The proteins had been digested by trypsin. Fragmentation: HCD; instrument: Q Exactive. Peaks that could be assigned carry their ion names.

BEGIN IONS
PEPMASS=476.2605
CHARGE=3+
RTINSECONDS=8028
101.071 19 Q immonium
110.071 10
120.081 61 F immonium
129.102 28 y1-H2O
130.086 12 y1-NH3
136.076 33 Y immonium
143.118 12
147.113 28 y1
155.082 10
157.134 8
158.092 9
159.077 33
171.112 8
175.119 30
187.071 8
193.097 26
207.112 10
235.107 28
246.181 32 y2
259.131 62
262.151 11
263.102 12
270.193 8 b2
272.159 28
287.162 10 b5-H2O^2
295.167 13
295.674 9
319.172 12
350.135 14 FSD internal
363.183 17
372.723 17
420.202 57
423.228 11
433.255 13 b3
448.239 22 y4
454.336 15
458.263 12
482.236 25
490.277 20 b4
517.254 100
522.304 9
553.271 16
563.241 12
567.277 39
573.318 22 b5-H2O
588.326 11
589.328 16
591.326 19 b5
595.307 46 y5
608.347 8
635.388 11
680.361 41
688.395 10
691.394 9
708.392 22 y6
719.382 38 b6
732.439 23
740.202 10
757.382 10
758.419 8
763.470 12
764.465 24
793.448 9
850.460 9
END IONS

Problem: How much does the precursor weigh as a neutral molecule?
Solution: The expression (m/z − 1.00728) × 3 evaluates to 1425.760 Da.

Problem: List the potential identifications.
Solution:
* RLYGTQLFSDVK	high, 99%

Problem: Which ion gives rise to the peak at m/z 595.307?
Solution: The signal at m/z 595.307 is annotated y5: the last 5 residues (FSDVK), charge 1+.

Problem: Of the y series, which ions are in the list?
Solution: y1, y2, y4, y5 and y6.

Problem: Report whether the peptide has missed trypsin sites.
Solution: 1, located after R1.

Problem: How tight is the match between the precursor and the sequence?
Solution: The calculated m/z comes out at 476.2611, for an error of -1.4 ppm.